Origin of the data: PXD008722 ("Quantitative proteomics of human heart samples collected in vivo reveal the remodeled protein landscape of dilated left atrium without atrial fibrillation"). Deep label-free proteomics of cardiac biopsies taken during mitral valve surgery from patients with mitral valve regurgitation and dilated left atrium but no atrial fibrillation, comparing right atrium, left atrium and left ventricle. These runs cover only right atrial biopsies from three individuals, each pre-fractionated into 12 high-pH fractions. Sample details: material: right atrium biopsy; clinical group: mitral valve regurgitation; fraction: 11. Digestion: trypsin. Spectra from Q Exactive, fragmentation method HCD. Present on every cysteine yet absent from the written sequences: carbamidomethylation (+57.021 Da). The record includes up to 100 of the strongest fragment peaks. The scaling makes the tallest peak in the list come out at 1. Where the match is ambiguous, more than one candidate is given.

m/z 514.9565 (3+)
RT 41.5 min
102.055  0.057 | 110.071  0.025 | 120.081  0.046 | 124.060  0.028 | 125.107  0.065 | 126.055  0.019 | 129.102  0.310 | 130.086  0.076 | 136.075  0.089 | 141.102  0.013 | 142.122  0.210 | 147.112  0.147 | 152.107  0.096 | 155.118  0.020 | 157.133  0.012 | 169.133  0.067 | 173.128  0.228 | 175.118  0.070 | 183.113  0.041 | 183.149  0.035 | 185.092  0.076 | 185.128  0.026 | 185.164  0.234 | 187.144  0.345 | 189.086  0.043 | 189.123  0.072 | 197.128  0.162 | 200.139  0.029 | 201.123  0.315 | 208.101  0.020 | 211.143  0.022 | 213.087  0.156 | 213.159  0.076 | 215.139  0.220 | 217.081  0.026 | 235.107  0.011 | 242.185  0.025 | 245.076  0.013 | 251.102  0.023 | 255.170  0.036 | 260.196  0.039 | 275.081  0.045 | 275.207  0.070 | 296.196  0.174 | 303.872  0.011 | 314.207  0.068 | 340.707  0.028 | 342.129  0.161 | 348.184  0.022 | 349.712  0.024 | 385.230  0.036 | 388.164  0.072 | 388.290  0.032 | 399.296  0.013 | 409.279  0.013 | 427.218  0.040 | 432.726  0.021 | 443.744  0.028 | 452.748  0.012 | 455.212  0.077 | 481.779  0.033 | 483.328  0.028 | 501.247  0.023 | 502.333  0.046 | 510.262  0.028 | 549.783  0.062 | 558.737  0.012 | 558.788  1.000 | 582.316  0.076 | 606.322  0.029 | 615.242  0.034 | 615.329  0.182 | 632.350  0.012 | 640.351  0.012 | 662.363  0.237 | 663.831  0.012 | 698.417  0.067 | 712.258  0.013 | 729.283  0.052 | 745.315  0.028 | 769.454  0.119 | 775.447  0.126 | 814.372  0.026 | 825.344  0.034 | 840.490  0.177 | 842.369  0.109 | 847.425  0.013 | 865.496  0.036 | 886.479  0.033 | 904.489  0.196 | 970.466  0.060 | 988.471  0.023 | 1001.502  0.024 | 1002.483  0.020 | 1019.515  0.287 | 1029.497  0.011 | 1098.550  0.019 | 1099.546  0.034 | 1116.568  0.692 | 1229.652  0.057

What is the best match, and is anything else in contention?
LTVLPDEICNLKK
Estimated confidence: 0.99

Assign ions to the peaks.
y1 147.112; y2 275.207; y3 388.290; y4 502.333; y5 662.363; y6 775.447; y7 904.489; y7++ 452.748; y8 1019.515; y8++ 510.262; y9 1116.568; y9++ 558.788; y10 1229.652; y10++ 615.329; b2 215.139; b3 314.207; y1-H2O 129.102; y1-NH3 130.086; y7-H2O 886.479; y7-H2O++ 443.744; y8-H2O 1001.502; y8-NH3 1002.483; y9-H2O 1098.550; y9-NH3 1099.546; y9-H2O++ 549.783; y10-H2O++ 606.322; b2-H2O 197.128; b3-H2O 296.196; b4-H2O 409.279; a2 187.144; int(TV-CO) 173.128; int(TV-H2O) 183.113; int(LP-CO) 183.149; int(PD-CO) 185.092; int(VL-CO) 185.164; int(TV) 201.123; int(LP) 211.143; int(PD) 213.087; int(VL) 213.159; int(DE-CO) 217.081; int(LK) 242.185; int(DE) 245.076; int(CN) 275.081; int(PDE) 342.129; int(ICN) 388.164; int(LPDE) 455.212; int(ICNL) 501.247; int(PDEIC) 615.242; int(PDEICN) 729.283; imm. E 102.055

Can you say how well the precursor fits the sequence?
The deviation from the calculated m/z of 514.9568 is -0.7 ppm.

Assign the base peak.
The annotation at m/z 558.788 is y9++, which stands for the last 9 residues (PDEICNLKK), charge 2+.

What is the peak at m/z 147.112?
m/z 147.112: y1, the last residue (K), charge 1+.

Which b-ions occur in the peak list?
b2 and b3.